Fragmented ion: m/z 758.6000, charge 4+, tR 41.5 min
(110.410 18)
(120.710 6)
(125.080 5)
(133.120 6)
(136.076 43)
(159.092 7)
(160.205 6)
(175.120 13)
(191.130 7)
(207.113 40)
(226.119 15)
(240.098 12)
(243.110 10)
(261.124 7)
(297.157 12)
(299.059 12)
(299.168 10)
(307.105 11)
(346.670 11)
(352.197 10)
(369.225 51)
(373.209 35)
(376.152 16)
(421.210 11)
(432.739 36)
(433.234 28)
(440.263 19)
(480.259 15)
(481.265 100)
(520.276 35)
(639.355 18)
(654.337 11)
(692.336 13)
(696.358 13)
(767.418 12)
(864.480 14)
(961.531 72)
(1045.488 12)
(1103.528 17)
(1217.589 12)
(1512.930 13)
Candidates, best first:
1) (carb)-DSEETRAAAPQAWAGPMEEPPQAQAPPR | fairly confident
Modified residues: carbamylation on the N-terminus
Elemental formula: C128H195N39O45S
Calculated monoisotopic mass: 3030.3890 Da
Error: -6.0 ppm
Matched intensity: 46%
Protein: Drebrin (DBN1, Q16643)
Residues: 385-412
Neutral mass: 3030.371 Da
Order not shown by the fragments: D1-E19, A23-Q24
Peak identities:
175.120	y1
369.225	y3
440.263	y4
639.355	y6
767.418	y7
864.480	y8
432.739	y8^2+
961.531	y9
481.265	y9^2+
352.197	y3-NH3
226.119	int PQ
297.157	int APQ
159.092	Imm-W

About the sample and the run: The sample was obtained from Homo sapiens. The spectra were recorded with HCD fragmentation.